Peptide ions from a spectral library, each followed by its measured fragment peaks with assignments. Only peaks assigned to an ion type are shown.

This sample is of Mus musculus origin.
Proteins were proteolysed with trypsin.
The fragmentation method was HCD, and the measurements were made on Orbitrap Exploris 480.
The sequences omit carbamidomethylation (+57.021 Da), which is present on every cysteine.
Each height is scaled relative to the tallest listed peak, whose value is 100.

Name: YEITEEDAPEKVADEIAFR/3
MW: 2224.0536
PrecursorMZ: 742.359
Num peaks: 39
120.0806 38 imm F
136.0755 100 imm Y
169.0970 5 int. AP
175.1190 15 y1
187.1440 6 int. IT-28
197.1284 6 int. IT-18
199.1075 5 int. PE-28
203.1030 5 int. TE-28
213.0860 4 int. TE-18
215.1387 12 int. IT
227.1026 9 int. PE
231.0969 12 int. TE
265.1180 70 a2
293.1128 68 b2
355.1971 15 int. PEK
360.1402 4 int. TEE
393.2249 7 y3
454.2664 4 int. PEKV
475.1688 8 int. TEED
506.3087 8 y4
524.7931 7 y9^2
635.3504 23 y5
637.8395 22 y11^2
673.3605 15 y12^2
730.8702 4 y13^2
731.3699 5 y13^2 13C
750.3787 14 y6
795.3931 8 y14^2
821.4140 38 y7
859.9177 8 y15^2
910.4384 25 y16^2
920.4836 31 y8
958.4641 4 y17-17^2
966.9791 14 y17^2
1048.5807 13 y9
1177.6233 8 y10
1274.6732 50 y11
1345.7107 8 y12
1460.7450 6 y13
Confidence: 0.99

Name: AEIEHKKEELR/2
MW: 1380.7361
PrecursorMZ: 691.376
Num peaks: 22
110.0711 100 imm H
112.0871 37 imm R-17
157.1086 25 y1-18
173.0925 31 a2
175.1198 83 y1
201.0855 59 b2
266.1613 23 int. HK
288.2035 76 y2
417.2455 16 y3
470.2701 88 y7^2
525.7884 35 y8-18^2
534.7968 34 y8^2
546.2904 29 y4
552.2784 27 a5
580.2730 43 b5
591.3355 77 y9^2
655.8542 38 y10^2
674.3893 88 y5
708.3702 29 b6
802.4790 99 y6
939.5439 90 y7
1068.5757 47 y8
Confidence: 0.99

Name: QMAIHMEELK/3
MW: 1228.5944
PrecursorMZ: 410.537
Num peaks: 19
110.0711 100 imm H
129.1020 78 y1-18
130.0861 56 y1-17
147.1127 65 y1
260.1961 32 y2
282.1405 14 b5-18^2
313.1319 14 b3-18
322.1875 13 int. AIH
390.1318 12 int. MEE
393.6939 36 y6^2
412.1830 14 b7-18^2
426.2173 17 b4-18
476.7036 9 b8-18^2
485.7538 8 y8^2
518.2840 10 y4
527.1886 17 int. HMEE
563.2758 12 b5-18
649.3196 27 y5
786.3787 18 y6
Confidence: 0.99

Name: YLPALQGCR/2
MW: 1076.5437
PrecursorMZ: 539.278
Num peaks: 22
133.0428 5 imm C(cam)
136.0755 95 imm Y
141.1021 31 int. PA-28
157.1331 5 int. AL-28
158.0921 6 y1-17
169.0968 45 int. PA
175.1187 24 y1
185.1288 4 int. AL
249.1592 49 a2
277.1534 7 b2
282.1802 9 int. LPA
392.1696 17 y3
401.2052 41 y7^2
410.2408 5 int. PALQ
503.1981 6 y4-17
520.2287 33 y4
616.2856 5 y5-17
633.3104 60 y5
687.3229 4 y6-17
704.3494 56 y6
784.3745 7 y7-17
801.4022 100 y7
Confidence: 0.99